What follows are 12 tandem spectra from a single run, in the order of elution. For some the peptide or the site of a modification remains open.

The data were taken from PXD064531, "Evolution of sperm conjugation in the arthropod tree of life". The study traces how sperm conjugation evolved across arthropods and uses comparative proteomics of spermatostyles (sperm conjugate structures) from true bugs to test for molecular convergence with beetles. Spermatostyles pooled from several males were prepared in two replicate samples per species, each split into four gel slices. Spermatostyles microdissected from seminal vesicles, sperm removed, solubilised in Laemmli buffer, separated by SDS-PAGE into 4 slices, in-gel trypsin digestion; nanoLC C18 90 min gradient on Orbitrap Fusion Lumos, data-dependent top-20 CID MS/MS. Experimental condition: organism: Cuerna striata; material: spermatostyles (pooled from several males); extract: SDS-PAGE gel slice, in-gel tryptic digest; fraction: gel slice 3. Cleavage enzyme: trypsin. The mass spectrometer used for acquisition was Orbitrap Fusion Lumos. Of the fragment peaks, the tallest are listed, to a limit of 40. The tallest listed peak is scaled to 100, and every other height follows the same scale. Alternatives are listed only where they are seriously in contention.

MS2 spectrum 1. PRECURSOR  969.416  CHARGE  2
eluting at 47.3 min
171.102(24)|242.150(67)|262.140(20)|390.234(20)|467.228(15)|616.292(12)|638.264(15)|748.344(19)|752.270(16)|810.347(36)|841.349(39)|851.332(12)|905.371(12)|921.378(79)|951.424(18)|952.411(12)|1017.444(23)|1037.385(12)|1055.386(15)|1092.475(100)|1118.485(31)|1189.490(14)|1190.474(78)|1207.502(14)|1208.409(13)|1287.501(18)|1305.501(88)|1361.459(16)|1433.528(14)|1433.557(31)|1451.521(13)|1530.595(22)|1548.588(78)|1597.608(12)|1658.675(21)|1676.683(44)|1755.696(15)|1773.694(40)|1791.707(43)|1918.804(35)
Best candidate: AVAVAGMGPEPGDDQDKDK plus a calcium ion in place of two protons (+37.947 Da), site not determined
Conf.: fairly confident, 90%
Peaks accounted for:
242.150  b3
262.140  y2
390.234  y3
616.292  y5-NH3
748.344  y6
921.378  b10
1017.444  y9
1190.474  b13
1287.501  b14-H2O
1305.501  b14
1433.557  b15
1451.521  y13-H2O
1530.595  b16-H2O
1548.588  b16
1597.608  y15
1658.675  b17-H2O
1676.683  b17
1773.694  b18-H2O
1791.707  b18

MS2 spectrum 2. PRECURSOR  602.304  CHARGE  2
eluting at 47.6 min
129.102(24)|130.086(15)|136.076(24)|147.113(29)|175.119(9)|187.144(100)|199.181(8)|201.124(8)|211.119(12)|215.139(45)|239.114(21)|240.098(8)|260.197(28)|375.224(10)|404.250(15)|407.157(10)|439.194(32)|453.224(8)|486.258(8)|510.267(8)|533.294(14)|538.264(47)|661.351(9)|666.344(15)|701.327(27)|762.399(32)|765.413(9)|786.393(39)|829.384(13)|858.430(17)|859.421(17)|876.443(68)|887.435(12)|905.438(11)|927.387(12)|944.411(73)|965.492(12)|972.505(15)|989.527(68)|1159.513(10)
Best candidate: QQAE(-h2o)VYQDLK
Conf.: fairly confident, 90%
Modified residues: dehydration on E4; Intensity explained: 55%
Peaks accounted for:
129.102  y1-H2O
130.086  y1-NH3
136.076  immonium Y
147.113  y1
239.114  b2-H2O
240.098  b2-NH3
260.197  y2
375.224  y3
407.157  internal-YQD
439.194  b4
486.258  y4-NH3
510.267  a5
538.264  b5
666.344  y5
701.327  b6
765.413  y6
829.384  b7
858.430  y7-H2O
859.421  y7-NH3
876.443  y7
927.387  b8-NH3
944.411  b8

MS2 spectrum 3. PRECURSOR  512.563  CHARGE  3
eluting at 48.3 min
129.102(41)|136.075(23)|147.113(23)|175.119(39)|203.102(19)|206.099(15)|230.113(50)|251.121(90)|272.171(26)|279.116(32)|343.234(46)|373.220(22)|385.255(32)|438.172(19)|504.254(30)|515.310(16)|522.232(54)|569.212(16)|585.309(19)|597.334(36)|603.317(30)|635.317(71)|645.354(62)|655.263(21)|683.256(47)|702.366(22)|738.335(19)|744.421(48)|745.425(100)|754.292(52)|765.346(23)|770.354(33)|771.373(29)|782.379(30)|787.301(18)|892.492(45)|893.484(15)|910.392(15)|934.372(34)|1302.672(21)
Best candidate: EH(cam)NMNAFLC(cam)NTK
Conf.: tentative, 55%
Next best: (cam)-EHNMNAFLC(cam)NTK [doubtful, 15%]; E(cam)HNMNAFLC(cam)NTK [doubtful, 5%]
Localization is not certain.
Peaks accounted for, taking the likeliest candidate:
129.102  y1-H2O
147.113  y1
438.172  b3
522.232  y4
569.212  b4
635.317  y5
655.263  a5
683.256  b5
754.292  b6
782.379  y6

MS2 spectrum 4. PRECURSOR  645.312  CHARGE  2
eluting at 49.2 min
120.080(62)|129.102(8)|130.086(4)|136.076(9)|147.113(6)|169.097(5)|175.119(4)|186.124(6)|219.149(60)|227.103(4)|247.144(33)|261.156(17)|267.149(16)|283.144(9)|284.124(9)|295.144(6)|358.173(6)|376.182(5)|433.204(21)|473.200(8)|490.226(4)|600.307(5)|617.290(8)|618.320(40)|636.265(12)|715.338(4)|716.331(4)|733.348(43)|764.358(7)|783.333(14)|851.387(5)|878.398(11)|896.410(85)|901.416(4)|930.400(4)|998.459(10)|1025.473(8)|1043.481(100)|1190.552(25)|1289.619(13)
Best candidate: VFFYDK(cam)GDGGK
Conf.: leaning, 70%
Peaks accounted for:
120.080  immonium F
129.102  y1-H2O
130.086  y1-NH3
136.076  immonium Y
147.113  y1
186.124  y2-H2O
219.149  a2
247.144  b2
261.156  y3
267.149  internal-FF-CO
295.144  internal-FF
358.173  y4-H2O
376.182  y4
433.204  y5
473.200  internal-DK(cam)GD
600.307  y6-H2O
618.320  y6
715.338  y7-H2O
733.348  y7
878.398  y8-H2O
896.410  y8
1025.473  y9-H2O
1043.481  y9
1190.552  y10
1289.619  p

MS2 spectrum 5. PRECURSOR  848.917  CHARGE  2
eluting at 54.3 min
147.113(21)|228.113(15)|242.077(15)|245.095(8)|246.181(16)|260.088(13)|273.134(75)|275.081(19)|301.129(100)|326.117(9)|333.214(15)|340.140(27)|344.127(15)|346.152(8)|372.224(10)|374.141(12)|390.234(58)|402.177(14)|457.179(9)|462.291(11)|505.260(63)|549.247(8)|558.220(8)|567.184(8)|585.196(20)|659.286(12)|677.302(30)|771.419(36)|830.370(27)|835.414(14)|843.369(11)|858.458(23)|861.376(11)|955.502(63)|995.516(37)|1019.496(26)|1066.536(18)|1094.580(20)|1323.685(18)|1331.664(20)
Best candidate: HYTFKPSPM(ox)ETTLK via the M+1 peak
Conf.: fairly confident, 85%
Modified residues: oxidation on M9; Intensity explained: 42%
Peaks accounted for:
147.113  y1
273.134  a2
301.129  b2
402.177  b3
462.291  y4
549.247  b4
558.220  internal-PSPM(ox)E
771.419  y7-CH4SO
835.414  y7
858.458  y8-CH4SO
955.502  y9-CH4SO
1019.496  y9

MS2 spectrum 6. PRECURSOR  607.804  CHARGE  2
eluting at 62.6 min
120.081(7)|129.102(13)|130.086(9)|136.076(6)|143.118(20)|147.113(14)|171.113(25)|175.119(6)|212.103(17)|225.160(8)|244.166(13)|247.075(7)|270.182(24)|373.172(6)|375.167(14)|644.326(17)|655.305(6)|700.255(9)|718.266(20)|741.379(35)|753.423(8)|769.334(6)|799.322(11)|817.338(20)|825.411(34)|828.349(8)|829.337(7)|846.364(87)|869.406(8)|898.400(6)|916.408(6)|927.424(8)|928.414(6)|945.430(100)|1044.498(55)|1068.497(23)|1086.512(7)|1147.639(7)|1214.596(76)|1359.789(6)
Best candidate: GLVVGVYDQDK and a sodium ion in place of a proton (+21.982 Da), position not fixed by the fragments
Conf.: fairly confident, 90%
Peaks accounted for:
129.102  y1-H2O
130.086  y1-NH3
136.076  immonium Y
143.118  a2
147.113  y1
171.113  b2
270.182  b3
373.172  y3-NH3
825.411  b8
828.349  y7-H2O
829.337  y7-NH3
846.364  y7
927.424  y8-H2O
945.430  y8
1044.498  y9
1068.497  b10
1214.596  p

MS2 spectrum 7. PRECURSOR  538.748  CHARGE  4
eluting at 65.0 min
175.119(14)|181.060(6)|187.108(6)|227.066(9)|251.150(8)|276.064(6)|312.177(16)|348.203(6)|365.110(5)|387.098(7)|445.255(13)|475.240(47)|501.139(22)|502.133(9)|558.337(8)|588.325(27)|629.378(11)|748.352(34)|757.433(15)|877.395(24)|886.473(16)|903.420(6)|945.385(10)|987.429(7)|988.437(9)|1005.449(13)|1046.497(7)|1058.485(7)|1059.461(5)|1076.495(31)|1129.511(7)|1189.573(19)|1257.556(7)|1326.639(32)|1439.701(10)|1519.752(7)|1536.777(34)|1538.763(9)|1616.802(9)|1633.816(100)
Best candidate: QDC(cam)DPPLHIAQEC(cam)LYHR
Conf.: leaning, 75%
Peaks accounted for:
175.119  y1
227.066  b2-NH3
251.150  internal-LH
276.064  internal-DC(cam)
312.177  y2
348.203  internal-PLH
387.098  b3-NH3
445.255  internal-PPLH
475.240  y3
501.139  b4-H2O
502.133  b4-NH3
558.337  internal-PPLHI
588.325  y4
629.378  internal-PPLHIA
748.352  y5
877.395  y6
945.385  b8-H2O
987.429  y7-H2O
988.437  y7-NH3
1005.449  y7
1058.485  b9-H2O
1059.461  b9-NH3
1076.495  b9
1129.511  b10-H2O
1189.573  y9
1257.556  b11-H2O
1326.639  y10
1439.701  y11
1519.752  y12-NH3
1536.777  y12
1616.802  y13-NH3
1633.816  y13

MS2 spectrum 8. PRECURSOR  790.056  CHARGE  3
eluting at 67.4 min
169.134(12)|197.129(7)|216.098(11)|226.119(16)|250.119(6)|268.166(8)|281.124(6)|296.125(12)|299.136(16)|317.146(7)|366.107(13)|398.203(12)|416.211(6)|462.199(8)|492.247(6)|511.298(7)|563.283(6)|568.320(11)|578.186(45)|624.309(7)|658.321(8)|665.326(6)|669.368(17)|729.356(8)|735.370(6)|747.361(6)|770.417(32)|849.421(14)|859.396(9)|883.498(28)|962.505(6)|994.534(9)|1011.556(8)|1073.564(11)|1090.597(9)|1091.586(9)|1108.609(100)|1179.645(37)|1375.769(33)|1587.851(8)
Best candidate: QSTVPST(ph)PDPVAPQLTTGHNLK
Conf.: tentative, 50%
Next best: QSTVPS(ph)TPDPVAPQLTTGHNLK [tentative, 45%]
Localization is not certain.
Peaks accounted for, taking the likeliest candidate:
169.134  internal-VP-CO
197.129  internal-VP
216.098  b2
226.119  internal-PQ
268.166  internal-PVA
299.136  b3-H2O
317.146  b3
366.107  internal-PST(ph)
398.203  b4-H2O
416.211  b4
511.298  y4
568.320  y5
578.186  internal-PST(ph)PD
669.368  y6
770.417  y7
883.498  y8
994.534  y9-NH3
1011.556  y9
1090.597  y10-H2O
1091.586  y10-NH3
1108.609  y10
1179.645  y11
1375.769  y13
1587.851  y15

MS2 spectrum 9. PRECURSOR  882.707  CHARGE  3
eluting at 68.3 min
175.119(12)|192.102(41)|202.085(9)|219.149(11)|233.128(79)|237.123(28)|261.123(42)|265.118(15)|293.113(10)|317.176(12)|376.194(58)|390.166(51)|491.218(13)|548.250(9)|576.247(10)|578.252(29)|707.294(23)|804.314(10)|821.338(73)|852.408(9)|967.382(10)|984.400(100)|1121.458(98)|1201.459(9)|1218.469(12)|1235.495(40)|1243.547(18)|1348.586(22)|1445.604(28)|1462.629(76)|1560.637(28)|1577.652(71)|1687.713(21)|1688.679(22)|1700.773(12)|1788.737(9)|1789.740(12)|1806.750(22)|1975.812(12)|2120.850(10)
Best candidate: YTPYEWTQN(deam)NLNHYNESDSNR
Conf.: fairly confident, 85%
Next best: YTPYEWTQNN(deam)LNHYNESDSNR [doubtful, 15%]
Localization is not certain.
Modified residues: deamidation on N9; Intensity explained: 88%
Peaks accounted for, taking the likeliest candidate:
175.119  y1
233.128  internal-PY-CO
237.123  a2
261.123  internal-PY
265.118  b2
293.113  internal-YE
376.194  y3
390.166  internal-PYE
491.218  y4
576.247  internal-PYEW
578.252  y5
707.294  y6
804.314  y7-NH3
821.338  y7
967.382  y8-NH3
984.400  y8
1121.458  y9
1218.469  y10-NH3
1235.495  y10
1348.586  y11
1445.604  y12-NH3
1462.629  y12
1560.637  y13-NH3
1577.652  y13
1687.713  y14-H2O
1688.679  y14-NH3
1788.737  y15-H2O
1789.740  y15-NH3
1806.750  y15
1975.812  y16-NH3

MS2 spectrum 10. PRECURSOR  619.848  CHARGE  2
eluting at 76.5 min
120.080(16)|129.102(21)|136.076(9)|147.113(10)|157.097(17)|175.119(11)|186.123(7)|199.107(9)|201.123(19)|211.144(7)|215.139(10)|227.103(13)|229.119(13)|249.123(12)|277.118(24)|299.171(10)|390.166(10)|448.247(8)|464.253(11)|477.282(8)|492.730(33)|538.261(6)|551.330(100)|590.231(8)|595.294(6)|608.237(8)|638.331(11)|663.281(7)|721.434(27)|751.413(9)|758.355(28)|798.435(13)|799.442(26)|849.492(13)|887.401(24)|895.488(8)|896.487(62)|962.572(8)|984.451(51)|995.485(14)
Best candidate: no confident match

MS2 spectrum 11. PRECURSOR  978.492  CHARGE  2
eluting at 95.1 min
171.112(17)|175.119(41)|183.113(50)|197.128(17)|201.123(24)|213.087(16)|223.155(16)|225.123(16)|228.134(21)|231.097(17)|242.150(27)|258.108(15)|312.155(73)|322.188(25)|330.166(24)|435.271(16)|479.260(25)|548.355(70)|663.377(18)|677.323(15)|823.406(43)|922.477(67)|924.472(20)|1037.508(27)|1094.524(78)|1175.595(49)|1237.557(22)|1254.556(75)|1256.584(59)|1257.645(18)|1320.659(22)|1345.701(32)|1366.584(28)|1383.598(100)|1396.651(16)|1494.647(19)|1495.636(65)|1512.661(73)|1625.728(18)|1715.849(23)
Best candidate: VTELQKC(cam)GDVC(cam)DLLFR via the M+3 peak
Conf.: fairly confident, 90%
Modified residues: carbamidomethylation on C7 and carbamidomethylation on C11; Intensity explained: 49%
Peaks accounted for:
175.119  y1
183.113  b2-H2O
201.123  b2
213.087  internal-TE-H2O
231.097  internal-TE
242.150  internal-LQ
312.155  b3-H2O
322.188  y2
330.166  b3
435.271  y3
548.355  y4
663.377  y5
823.406  y6
922.477  y7
1037.508  y8
1094.524  y9
1254.556  y10

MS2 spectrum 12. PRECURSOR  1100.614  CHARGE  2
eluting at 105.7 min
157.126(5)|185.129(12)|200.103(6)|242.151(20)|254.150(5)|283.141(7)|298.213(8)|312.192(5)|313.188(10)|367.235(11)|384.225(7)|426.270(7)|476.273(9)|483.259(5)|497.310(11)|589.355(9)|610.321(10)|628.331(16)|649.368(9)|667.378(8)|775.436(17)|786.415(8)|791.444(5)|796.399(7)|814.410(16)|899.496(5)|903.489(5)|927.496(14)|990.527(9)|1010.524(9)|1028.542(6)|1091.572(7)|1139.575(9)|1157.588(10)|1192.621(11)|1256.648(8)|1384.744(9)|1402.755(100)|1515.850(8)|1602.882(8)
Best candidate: unassigned